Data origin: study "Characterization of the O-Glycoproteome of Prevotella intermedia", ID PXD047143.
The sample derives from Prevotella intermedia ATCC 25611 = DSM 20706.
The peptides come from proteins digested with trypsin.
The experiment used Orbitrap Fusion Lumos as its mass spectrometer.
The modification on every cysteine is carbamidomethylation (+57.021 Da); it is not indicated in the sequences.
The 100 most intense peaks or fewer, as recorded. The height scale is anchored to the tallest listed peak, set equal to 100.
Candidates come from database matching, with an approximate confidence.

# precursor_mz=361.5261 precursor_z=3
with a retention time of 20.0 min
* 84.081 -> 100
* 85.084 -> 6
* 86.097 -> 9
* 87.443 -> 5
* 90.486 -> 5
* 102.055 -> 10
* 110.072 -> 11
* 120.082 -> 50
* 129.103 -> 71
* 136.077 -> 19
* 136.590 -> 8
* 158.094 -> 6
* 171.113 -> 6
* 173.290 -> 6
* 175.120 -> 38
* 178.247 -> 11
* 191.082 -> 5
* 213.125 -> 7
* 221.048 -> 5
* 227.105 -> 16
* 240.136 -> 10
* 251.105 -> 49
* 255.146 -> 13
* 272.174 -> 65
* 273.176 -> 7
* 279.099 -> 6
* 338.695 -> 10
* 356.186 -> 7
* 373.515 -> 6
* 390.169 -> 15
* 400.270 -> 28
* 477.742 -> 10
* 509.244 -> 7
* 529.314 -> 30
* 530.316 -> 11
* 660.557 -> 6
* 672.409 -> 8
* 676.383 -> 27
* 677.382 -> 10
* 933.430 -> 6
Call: KDYFEKPR
How sure: 99%
PTMs: none; Chemical formula: C50H75N13O14; Theoretical neutral mass: 1081.5556 Da; Matched intensity: 74%; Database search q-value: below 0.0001; Order not shown by the fragments: D2-Y3
Interpreted peaks:
  84.081 immonium K-NH3
  272.174 y(2)
  120.082 immonium F
  251.105 DY-CO internal
  175.120 y(1)
  529.314 y(4)
  400.270 y(3)
  676.383 y(5)
  136.077 immonium Y
  227.105 b(2)-NH3
  390.169 b(3)-NH3
  255.146 y(2)-NH3
  530.316 y(4) M+1
  102.055 immonium E
  677.382 y(5) M+1
  477.742 y(7)(2+)
  338.695 y(5)(2+)
  136.590 y(2)(2+)
  273.176 y(2) M+1
  279.099 DY internal
  85.084 immonium K-NH3 M+1
  158.094 y(1)-NH3